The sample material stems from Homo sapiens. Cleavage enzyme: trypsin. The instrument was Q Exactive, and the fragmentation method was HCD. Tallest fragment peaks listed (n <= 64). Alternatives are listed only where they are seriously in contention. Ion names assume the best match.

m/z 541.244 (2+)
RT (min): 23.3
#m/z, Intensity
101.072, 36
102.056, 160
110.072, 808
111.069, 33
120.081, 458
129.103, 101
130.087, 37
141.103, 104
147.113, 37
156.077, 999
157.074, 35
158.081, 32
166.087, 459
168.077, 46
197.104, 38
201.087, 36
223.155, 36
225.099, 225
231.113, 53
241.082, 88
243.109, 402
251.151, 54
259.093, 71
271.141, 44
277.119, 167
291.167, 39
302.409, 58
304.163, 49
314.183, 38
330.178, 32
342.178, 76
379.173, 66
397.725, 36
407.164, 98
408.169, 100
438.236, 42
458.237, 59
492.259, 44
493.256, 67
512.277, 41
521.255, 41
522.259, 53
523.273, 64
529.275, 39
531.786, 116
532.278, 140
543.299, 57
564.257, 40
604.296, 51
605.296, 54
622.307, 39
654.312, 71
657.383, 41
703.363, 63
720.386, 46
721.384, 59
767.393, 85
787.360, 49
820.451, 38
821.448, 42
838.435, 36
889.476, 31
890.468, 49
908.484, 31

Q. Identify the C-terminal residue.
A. Phenylalanine, written F.

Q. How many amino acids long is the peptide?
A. It contains 8 residues.

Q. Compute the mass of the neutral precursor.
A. Subtract 1.00728 from the m/z and multiply the result by 2: 1080.473 Da.

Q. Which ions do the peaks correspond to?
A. 166.087 (y1), 330.178 (b2), 458.237 (b3), 529.275 (b4), 787.360 (b6), 277.119 (y2-H2O), 101.072 (imm Q), 102.056 (imm E), 120.081 (imm F)

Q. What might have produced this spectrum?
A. SK(+114.04)QAEEEF (confidence 98%)